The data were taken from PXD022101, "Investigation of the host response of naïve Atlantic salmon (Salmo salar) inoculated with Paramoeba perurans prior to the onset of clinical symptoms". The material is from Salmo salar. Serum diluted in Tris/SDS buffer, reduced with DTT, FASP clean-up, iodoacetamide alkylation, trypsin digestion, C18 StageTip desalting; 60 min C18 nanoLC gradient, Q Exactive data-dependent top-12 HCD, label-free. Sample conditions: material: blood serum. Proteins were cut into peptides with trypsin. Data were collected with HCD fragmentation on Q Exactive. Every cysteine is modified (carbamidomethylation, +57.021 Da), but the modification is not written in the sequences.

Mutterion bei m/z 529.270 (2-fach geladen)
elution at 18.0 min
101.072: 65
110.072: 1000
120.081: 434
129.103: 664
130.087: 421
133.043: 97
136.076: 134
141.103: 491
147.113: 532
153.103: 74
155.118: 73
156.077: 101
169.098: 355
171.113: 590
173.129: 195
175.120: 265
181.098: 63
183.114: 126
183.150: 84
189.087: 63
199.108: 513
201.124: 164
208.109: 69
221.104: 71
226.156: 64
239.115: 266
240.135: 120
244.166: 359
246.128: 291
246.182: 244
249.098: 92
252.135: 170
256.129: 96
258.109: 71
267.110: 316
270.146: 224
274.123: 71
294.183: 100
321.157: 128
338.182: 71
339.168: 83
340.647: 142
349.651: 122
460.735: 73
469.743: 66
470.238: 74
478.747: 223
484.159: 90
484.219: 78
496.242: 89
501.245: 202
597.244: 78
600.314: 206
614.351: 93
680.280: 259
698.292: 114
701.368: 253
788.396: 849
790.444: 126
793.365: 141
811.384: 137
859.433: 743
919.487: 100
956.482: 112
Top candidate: TPASTVYYR, probability 99%
Modifications: none
Chemical formula: C48H72N12O15
Theoretical neutral mass: 1056.5240 Da
Intensity explained: 37%
Peak identities: 136.08 (imm(Y)), 171.11 (a2), 175.12 (y1), 181.10 (b2-H2O), 199.11 (b2), 252.14 (b3-H2O), 256.13 (int PAS), 270.15 (b3), 321.16 (y2-NH3), 338.18 (y2), 339.17 (b4-H2O), 469.74 (y8-H2O²⁺), 470.24 (y8-NH3²⁺), 478.75 (y8²⁺), 484.22 (y3-NH3), 501.25 (y3), 600.31 (y4), 701.37 (y5), 788.40 (y6), 859.43 (y7), 956.48 (y8)